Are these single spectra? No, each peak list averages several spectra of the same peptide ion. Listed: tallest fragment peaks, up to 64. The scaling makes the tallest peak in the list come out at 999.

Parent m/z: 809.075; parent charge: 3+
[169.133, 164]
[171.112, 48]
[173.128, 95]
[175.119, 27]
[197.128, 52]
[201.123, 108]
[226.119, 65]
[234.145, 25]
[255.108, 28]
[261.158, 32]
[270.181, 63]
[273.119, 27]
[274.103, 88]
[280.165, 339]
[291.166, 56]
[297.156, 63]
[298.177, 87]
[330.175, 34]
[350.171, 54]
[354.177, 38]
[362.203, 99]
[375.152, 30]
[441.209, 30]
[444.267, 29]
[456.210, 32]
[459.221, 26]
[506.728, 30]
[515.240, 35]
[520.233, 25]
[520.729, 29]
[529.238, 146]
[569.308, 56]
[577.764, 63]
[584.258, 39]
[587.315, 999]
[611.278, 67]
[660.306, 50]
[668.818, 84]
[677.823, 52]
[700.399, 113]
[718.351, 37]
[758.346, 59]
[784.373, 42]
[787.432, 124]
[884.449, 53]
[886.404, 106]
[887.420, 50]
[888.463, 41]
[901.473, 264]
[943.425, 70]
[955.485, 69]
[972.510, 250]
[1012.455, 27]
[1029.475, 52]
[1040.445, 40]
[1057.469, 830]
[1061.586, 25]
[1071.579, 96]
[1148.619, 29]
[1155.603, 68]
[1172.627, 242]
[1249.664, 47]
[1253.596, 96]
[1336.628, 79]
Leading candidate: [Carboxymethyl]-SQTVHFQGNPVTVANSIPQAGSK [99%]
Modifications: carboxymethylation on the N-terminus
Calculated monoisotopic mass: 2424.2034 Da
Cleavages seen: 18 of 22
From protein: Thiol peroxidase (tpx, P0A862)
Location: 2-24
Protein's organism: Escherichia coli
Stretches of unproven order: S1-Q2, V4-H5, P18-Q19, S22-K23
Marked peaks:
[169.133, 164] <PV-CO internal>
[171.112, 48] <VA internal>
[173.128, 95] <TV-CO internal>
[175.119, 27] <unknown>
[197.128, 52] <PV internal>
[201.123, 108] <TV internal>
[226.119, 65] <PQ internal>
[234.145, 25] <y2>
[255.108, 28] <ANS-H2O internal>
[261.158, 32] <unknown>
[270.181, 63] <unknown>
[273.119, 27] <ANS internal>
[274.103, 88] <b2>
[280.165, 339] <PVT-H2O internal>
[291.166, 56] <y3>
[297.156, 63] <PQA internal>
[298.177, 87] <PVT internal>
[330.175, 34] <unknown>
[350.171, 54] <unknown>
[354.177, 38] <PQAG internal>
[362.203, 99] <y4>
[375.152, 30] <b3>
[441.209, 30] <PQAGS internal>
[444.267, 29] <unknown>
[456.210, 32] <b4-H2O>
[459.221, 26] <unknown>
[506.728, 30] <unknown>
[515.240, 35] <unknown>
[520.233, 25] <b9-H2O++>
[520.729, 29] <b9-NH3++>
[529.238, 146] <b9++>
[569.308, 56] <y6-H2O>
[577.764, 63] <b10++>
[584.258, 39] <unknown>
[587.315, 999] <y6>
[611.278, 67] <b5>
[660.306, 50] <unknown>
[668.818, 84] <b12-H2O++>
[677.823, 52] <b12++>
[700.399, 113] <y7>
[718.351, 37] <b13-H2O++>
[758.346, 59] <b6>
[784.373, 42] <unknown>
[787.432, 124] <y8>
[884.449, 53] <y9-NH3>
[886.404, 106] <b7>
[887.420, 50] <b7 13C>
[888.463, 41] <unknown>
[901.473, 264] <y9>
[943.425, 70] <b8>
[955.485, 69] <y10-NH3>
[972.510, 250] <y10>
[1012.455, 27] <unknown>
[1029.475, 52] <a9>
[1040.445, 40] <b9-NH3>
[1057.469, 830] <b9>
[1061.586, 25] <unknown>
[1071.579, 96] <y11>
[1148.619, 29] <unknown>
[1155.603, 68] <y12-NH3>
[1172.627, 242] <y12>
[1249.664, 47] <unknown>
[1253.596, 96] <b11>
[1336.628, 79] <b12-H2O>

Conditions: The sample was prepared from Escherichia coli. MS2 fragmentation method: HCD.